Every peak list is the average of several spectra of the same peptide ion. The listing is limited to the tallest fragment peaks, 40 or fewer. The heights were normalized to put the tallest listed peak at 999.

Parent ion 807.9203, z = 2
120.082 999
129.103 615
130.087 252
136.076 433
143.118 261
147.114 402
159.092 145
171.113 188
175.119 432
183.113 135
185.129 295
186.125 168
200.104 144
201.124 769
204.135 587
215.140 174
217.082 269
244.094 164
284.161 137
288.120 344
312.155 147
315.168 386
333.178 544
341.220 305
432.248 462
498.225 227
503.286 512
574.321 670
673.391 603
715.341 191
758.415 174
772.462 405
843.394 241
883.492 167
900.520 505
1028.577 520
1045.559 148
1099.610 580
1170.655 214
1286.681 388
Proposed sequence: (cm)-GLTDAAQQVVAAVEGK, secure, 99%
Calculated mass: 1613.8261 Da; Taxon: Escherichia coli
Peak identities:
y1-H2O	129.103
y1-NH3	130.087
int(VA-CO)	143.118
y1	147.114
int(VA)	171.113
y2-H2O	186.125
int(AQ)	200.104
a2	201.124
y2	204.135
int(LT)	215.140
int(TD)	217.082
int(TDA)	288.120
b3-H2O	312.155
y3-H2O	315.168
y3	333.178
int(VVAA)	341.220
y4	432.248
b5-H2O	498.225
y5	503.286
y6	574.321
y7	673.391
y8	772.462
b8	843.394
y9-NH3	883.492
y9	900.520
y10	1028.577
y11	1099.610
y12	1170.655

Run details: The biological source of the sample is Escherichia coli. Ion dissociation was performed by HCD.